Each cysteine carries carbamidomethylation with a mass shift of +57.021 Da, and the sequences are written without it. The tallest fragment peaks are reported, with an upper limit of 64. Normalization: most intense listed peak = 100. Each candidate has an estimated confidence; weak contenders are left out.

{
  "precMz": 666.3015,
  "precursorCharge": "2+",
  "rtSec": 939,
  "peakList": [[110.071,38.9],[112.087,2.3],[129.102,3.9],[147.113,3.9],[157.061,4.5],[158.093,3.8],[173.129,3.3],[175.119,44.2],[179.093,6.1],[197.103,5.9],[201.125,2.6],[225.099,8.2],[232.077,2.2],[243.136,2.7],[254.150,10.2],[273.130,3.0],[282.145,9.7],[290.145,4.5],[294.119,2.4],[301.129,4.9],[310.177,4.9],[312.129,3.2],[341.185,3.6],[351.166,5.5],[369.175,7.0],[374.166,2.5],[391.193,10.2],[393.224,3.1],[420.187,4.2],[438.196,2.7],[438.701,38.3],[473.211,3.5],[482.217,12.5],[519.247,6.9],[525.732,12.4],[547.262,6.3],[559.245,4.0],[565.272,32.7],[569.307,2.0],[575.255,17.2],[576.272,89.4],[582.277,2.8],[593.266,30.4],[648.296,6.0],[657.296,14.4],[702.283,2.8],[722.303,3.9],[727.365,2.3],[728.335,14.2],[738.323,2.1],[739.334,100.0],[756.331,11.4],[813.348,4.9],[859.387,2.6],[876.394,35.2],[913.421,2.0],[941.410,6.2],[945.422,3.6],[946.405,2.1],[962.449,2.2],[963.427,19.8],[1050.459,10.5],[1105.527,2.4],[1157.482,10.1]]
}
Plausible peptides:
1) (-17.03)-QGLSSHYGQTDR | 0.99
PTMs: cyclisation to pyroglutamate on the N-terminus | Theoretical neutral mass: 1330.5902 Da | Cleavages seen: 10 of 11 | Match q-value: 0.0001 | Protein's organism: Bos taurus
Ion assignments: 175.119 -> y1, 290.145 -> y2, 391.193 -> y3, 519.247 -> y4, 576.272 -> y5, 739.334 -> y6, 876.394 -> y7, 438.701 -> y7^2, 963.427 -> y8, 482.217 -> y8^2, 1050.459 -> y9, 525.732 -> y9^2, 582.277 -> y10^2, 282.145 -> b3, 369.175 -> b4, 593.266 -> b6, 756.331 -> b7, 813.348 -> b8, 941.410 -> b9, 1157.482 -> b11, 158.093 -> y1-NH3, 374.166 -> y3-NH3, 559.245 -> y5-NH3, 722.303 -> y6-NH3, 945.422 -> y8-H2O, 946.405 -> y8-NH3, 473.211 -> y8-H2O^2, 351.166 -> b4-H2O, 438.196 -> b5-H2O, 575.255 -> b6-H2O, 738.323 -> b7-H2O, 254.150 -> a3, 565.272 -> a6, 728.335 -> a7, 913.421 -> a9, 657.296 -> precursor-H2O^2, 173.129 -> internal-LS-CO, 197.103 -> internal-SH-CO, 201.125 -> internal-LS, 225.099 -> internal-SH, 294.119 -> internal-SSH-H2O, 301.129 -> internal-HY, 312.129 -> internal-SSH, 110.071 -> imm. H, 112.087 -> imm. R-NH3

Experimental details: The analysed material came from Bos taurus. Sample details: strain: Holstein; material: rumen epithelium. Enzyme: trypsin. Acquisition: HCD on Q Exactive HF.